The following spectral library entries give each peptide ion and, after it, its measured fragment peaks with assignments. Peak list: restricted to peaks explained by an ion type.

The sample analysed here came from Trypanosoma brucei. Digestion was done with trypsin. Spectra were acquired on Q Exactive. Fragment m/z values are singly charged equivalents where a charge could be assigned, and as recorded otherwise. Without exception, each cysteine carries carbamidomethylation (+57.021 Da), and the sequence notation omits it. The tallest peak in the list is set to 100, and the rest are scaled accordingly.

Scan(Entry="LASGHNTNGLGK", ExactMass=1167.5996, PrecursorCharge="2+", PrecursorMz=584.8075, peakList={110.072: (18.1, "imm H"), 129.103: (35.4, "y1-H2O"), 130.087: (13.4, "y1-NH3"), 147.113: (18.3, "y1"), 157.134: (31.2, "a2"), 185.129: (24.0, "b2"), 186.124: (18.2, "y2-H2O"), 195.088: (5.0, "int(GH)"), 204.134: (65.8, "y2"), 282.119: (7.0, "int(SGH)"), 374.240: (10.3, "y4"), 438.245: (8.9, "a5"), 466.240: (7.4, "b5"), 483.740: (9.0, "y10-H2O 2+"), 575.803: (9.7, "p-H2O 2+"), 576.296: (9.2, "p-NH3 2+"), 580.282: (5.5, "b6"), 589.332: (15.2, "y6"), 703.375: (40.8, "y7"), 835.369: (5.2, "b9-NH3"), 840.430: (45.0, "y8"), 852.394: (24.4, "b9"), 897.455: (16.3, "y9"), 948.446: (5.0, "b10-NH3"), 965.472: (16.3, "b10"), 984.485: (100.0, "y10"), 1037.503: (10.5, "y11-H2O"), 1055.526: (55.1, "y11"), 1168.607: (71.6, "p")})
Assignment confidence: firm, 99%

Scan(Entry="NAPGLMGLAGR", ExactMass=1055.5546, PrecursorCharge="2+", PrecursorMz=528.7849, peakList={127.087: (4.7, "int(PG-CO)"), 143.119: (5.2, "int(GL-CO)"), 155.082: (28.6, "int(PG)"), 158.093: (30.6, "a2"), 171.113: (3.9, "int(GL)"), 175.119: (19.7, "y1"), 186.088: (8.2, "b2"), 268.165: (22.4, "int(PGL)"), 303.178: (5.4, "y3"), 473.283: (29.4, "y5"), 604.324: (34.5, "y6"), 717.411: (11.0, "y7"), 774.429: (41.9, "y8"), 871.483: (100.0, "y9")})
Assignment confidence: firm, 99%

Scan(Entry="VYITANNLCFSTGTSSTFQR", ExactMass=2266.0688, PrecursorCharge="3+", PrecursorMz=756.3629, peakList={120.081: (71.9, "imm F"), 133.043: (21.4, "imm C(cam)"), 136.076: (94.7, "imm Y"), 175.119: (21.5, "y1"), 215.139: (13.3, "int(IT)"), 229.094: (10.8, "int(NN)"), 235.144: (86.4, "a2"), 263.139: (92.0, "b2"), 303.178: (8.5, "y2"), 342.178: (7.9, "int(NNL)"), 376.224: (14.1, "b3"), 450.246: (15.3, "y3"), 551.293: (20.9, "y4"), 638.327: (44.1, "y5"), 725.359: (61.3, "y6"), 759.372: (12.6, "b7-NH3"), 776.393: (16.4, "b7"), 826.407: (38.7, "y7"), 865.415: (21.6, "y8-H2O"), 883.428: (100.0, "y8"), 889.477: (19.1, "b8"), 966.465: (22.2, "y9-H2O"), 984.473: (57.6, "y9"), 1053.497: (22.4, "y10-H2O"), 1071.506: (50.1, "y10"), 1200.560: (14.7, "y11-H2O"), 1218.580: (32.2, "y11"), 1360.589: (11.8, "y12-H2O"), 1378.609: (14.7, "y12")})
Assignment confidence: firm, 99%